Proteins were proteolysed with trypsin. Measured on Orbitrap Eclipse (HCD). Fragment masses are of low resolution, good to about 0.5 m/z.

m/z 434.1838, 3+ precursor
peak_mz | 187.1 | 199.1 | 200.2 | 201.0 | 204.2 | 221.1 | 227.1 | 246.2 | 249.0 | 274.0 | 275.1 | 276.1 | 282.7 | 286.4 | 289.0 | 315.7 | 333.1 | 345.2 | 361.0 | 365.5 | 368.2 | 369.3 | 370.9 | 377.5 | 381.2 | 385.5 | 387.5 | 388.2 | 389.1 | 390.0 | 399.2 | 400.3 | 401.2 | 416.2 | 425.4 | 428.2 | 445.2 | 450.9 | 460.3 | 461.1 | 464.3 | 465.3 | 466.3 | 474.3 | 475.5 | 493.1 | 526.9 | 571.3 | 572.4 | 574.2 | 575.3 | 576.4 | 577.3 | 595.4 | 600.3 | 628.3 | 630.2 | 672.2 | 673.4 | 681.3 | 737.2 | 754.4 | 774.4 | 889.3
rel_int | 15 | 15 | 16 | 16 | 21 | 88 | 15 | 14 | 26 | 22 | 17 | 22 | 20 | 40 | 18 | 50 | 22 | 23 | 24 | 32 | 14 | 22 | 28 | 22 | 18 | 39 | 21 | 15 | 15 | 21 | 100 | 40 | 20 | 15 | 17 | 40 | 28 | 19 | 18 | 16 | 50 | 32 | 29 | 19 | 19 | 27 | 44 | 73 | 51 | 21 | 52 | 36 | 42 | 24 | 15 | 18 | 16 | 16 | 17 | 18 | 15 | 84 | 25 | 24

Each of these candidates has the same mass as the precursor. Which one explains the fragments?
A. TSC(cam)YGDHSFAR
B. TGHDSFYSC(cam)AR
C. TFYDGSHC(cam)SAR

Answer: C

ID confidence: 99%
Peak identities: 221.1 is a2, 246.2 is y2, 249.0 is b2, 315.7 is y5^2, 333.1 is y3, 428.2 is precursor-H2O^3, 445.2 is y8^2, 493.1 is y4, 526.9 is y9^2, 600.3 is y10^2, 630.2 is y5, 774.4 is y7, 889.3 is y8